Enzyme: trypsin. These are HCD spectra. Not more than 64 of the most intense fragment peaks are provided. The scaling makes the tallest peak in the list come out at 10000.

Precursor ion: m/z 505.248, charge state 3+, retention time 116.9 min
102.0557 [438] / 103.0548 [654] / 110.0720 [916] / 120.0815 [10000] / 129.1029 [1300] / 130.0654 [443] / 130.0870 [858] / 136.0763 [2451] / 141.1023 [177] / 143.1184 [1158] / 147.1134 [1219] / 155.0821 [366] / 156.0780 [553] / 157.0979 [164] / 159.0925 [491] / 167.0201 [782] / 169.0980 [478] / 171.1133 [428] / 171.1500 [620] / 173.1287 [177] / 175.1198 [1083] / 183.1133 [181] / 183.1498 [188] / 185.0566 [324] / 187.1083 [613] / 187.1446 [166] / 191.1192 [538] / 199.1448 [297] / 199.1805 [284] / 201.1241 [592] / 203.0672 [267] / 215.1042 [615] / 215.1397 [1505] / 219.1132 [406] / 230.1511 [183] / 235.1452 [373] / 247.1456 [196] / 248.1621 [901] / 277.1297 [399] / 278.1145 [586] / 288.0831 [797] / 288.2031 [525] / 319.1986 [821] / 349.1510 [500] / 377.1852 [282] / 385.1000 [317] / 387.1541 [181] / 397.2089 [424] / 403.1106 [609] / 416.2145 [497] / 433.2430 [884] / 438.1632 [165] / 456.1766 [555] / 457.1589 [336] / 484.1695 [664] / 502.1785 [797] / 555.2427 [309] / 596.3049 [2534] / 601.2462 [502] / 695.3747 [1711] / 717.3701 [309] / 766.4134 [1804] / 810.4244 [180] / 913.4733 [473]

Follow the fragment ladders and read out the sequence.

A precursor at m/z 505.248 with charge 3+ means a neutral mass of 1512.722 Da.

y series, read from the C-terminus, beginning at water plus a proton (19.018):
y1 147.1134: +128.0956 = K
y2 248.1621: +101.0487 = T
y3 319.1986: +71.0365 = A
y4 433.2430: +114.0444 = N
y5 596.3049: +163.0619 = Y
y6 695.3747: +99.0698 = V
y7 766.4134: +71.0387 = A
y8 913.4733: +147.0599 = F
The last y ion falls 600.26 short of MH+, which corresponds to an open gap

b series | from N-terminus | start H+ (1.007):
b2 215.1042: +214.0969 = a gap (could be D + V, in either order)
b4 387.1541: +172.0499 = a gap (could be D + G, in either order)
b5 502.1785: +115.0244 = D
b6 601.2462: +99.0677 = V

Reading, N- to C-terminus: <gap 214.0969><gap 172.0499>DVFAVYNATK (unresolved stretches are given as masses).

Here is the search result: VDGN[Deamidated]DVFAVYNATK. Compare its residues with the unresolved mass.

VD accounts for the 214.0969 gap (calc. 214.095).
GN[Deamidated] accounts for the 172.0499 gap (calc. 172.048).
Its calculated mass is 1512.710 Da, and the precursor gives 1512.722.

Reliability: 99%
Peak assignments:
120.0815: immonium F
596.3049: y5
136.0763: immonium Y
766.4134: y7
695.3747: y6
129.1029: y1-H2O
147.1134: y1
143.1184: internal-AV-CO
248.1621: y2
433.2430: y4
130.0870: y1-NH3
319.1986: y3
288.0831: internal-DGN[Deamidated]
502.1785: b5
484.1695: b5-H2O
215.1042: b2
187.1083: a2
403.1106: internal-DGN[Deamidated]D
278.1145: internal-YN
191.1192: internal-FA-CO
601.2462: b6
349.1510: internal-YNA
416.2145: y4-NH3
913.4733: y8
171.1133: internal-AV
219.1132: internal-FA
377.1852: internal-VYN
247.1456: internal-VF
230.1511: y2-H2O
387.1541: b4